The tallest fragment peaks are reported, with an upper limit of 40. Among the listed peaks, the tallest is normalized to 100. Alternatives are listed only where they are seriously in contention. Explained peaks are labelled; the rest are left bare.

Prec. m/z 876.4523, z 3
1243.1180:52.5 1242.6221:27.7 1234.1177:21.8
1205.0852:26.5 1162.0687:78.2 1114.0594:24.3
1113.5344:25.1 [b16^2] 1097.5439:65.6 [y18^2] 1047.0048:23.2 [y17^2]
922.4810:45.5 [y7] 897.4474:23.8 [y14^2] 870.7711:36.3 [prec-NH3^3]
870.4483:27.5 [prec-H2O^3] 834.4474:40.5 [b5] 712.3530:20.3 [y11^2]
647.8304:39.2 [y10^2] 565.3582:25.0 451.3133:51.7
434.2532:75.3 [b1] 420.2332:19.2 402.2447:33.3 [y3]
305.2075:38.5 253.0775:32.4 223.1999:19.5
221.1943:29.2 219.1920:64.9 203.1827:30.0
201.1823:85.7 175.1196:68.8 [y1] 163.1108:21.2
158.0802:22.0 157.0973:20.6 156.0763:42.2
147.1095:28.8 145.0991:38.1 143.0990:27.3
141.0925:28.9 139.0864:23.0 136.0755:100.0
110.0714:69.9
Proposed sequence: (itraq8)-ETGLELQEESREPFFELNR
P(correct): 90%
Mass error: +6.4 ppm
Organism: Penaeus vannamei
Precursor neutral mass: 2626.335 Da

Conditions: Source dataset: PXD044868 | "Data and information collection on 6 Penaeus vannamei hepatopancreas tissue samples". The sample derives from Penaeus vannamei. The sample: material: hepatopancreas; treatment: white spot syndrome virus infection; time: 12 h post infection. Proteins were digested with trypsin. What were the spectra measured on? Q Exactive HF.